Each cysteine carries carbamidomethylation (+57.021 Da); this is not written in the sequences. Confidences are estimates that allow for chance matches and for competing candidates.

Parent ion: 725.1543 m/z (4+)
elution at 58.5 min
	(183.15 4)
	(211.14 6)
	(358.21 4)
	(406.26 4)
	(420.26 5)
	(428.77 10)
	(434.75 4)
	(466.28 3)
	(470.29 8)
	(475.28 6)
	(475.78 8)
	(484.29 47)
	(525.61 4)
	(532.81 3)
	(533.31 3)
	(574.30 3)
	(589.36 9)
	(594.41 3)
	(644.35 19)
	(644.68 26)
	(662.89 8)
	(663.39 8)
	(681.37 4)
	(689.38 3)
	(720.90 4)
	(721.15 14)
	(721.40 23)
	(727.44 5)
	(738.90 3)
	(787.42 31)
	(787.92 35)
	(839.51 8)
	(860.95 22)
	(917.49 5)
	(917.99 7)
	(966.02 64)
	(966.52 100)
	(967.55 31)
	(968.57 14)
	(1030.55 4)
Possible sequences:
- RKLPVSSAQPLFPTAGLADMTAELQKK | 0.90
Calculated monoisotopic mass: 2896.5844 Da
Error: +1.3 ppm
Share of listed intensity explained: 77%
Protein match: Signal-transducing adaptor protein 2 (STAP2, Q9UGK3)
Species: Homo sapiens
Precursor neutral mass: 2896.588 Da
Order not shown by the fragments: R1-V5, S6-A8, T14-K27
Ions assigned: 738.90 [y14²⁺], 787.42 [y15²⁺], 860.95 [y16²⁺], 574.30 [y16³⁺], 917.49 [y17²⁺], 966.02 [y18²⁺], 644.35 [y18³⁺], 594.41 [b5], 839.51 [b8], 420.26 [b8²⁺], 484.29 [b9²⁺], 532.81 [b10²⁺], 589.36 [b11²⁺], 662.89 [b12²⁺], 475.28 [b9-H2O²⁺], 475.78 [b9-NH3²⁺], 720.90 [prec-NH3⁴⁺], 183.15 [internal LP-CO], 211.14 [internal LP], 358.21 [internal PLF], 533.31 [b10²⁺ M+1], 644.68 [y18³⁺ M+1], 663.39 [b12²⁺ M+1], 787.92 [y15²⁺ M+1], 917.99 [y17²⁺ M+1], 966.52 [y18²⁺ M+1]

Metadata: organism=Homo sapiens. Dissociation method: HCD.